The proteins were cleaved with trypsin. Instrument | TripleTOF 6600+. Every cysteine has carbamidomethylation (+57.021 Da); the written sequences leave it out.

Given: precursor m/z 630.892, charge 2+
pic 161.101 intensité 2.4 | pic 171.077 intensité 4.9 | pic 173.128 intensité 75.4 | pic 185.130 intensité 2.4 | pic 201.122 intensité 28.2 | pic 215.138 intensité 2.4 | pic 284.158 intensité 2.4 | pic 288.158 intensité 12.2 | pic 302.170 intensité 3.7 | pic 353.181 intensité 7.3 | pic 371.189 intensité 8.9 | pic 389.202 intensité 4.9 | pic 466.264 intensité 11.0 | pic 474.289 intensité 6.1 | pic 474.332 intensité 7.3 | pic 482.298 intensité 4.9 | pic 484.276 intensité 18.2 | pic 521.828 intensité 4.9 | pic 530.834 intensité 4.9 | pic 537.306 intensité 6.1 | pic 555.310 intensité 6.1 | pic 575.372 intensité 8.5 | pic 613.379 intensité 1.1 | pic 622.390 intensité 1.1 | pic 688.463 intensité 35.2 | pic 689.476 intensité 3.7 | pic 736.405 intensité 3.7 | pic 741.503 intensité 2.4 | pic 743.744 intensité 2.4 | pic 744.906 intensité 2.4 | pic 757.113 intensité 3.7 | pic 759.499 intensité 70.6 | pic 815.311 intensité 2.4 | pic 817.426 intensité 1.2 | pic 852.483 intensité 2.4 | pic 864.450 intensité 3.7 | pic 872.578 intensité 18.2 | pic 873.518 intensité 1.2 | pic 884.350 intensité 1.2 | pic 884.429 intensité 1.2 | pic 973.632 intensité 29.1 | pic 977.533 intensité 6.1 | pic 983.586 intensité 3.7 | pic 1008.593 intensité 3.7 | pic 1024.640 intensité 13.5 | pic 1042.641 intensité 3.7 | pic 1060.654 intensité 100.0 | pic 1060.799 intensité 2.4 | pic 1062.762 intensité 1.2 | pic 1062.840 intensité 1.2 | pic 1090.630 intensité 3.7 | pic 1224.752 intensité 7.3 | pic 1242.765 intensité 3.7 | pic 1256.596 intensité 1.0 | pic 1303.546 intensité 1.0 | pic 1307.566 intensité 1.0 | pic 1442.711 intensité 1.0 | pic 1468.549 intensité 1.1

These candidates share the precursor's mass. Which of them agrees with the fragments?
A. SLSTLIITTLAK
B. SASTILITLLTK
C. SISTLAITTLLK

C, namely SISTLAITTLLK.

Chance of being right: 99%
Assigned peaks: 173.128 a2, 185.130 int. LA, 201.122 b2, 215.138 int. TL, 288.158 b3, 302.170 int. IST, 371.189 b4-H2O, 389.202 b4, 474.332 y4, 484.276 b5-H2O, 521.828 y10-H2O²⁺, 530.834 y10²⁺, 555.310 b6-H2O, 575.372 y5, 622.390 parent-NH3²⁺, 688.463 y6, 759.499 y7, 872.578 y8, 973.632 y9, 983.586 b10-H2O, 1042.641 y10-H2O, 1060.654 y10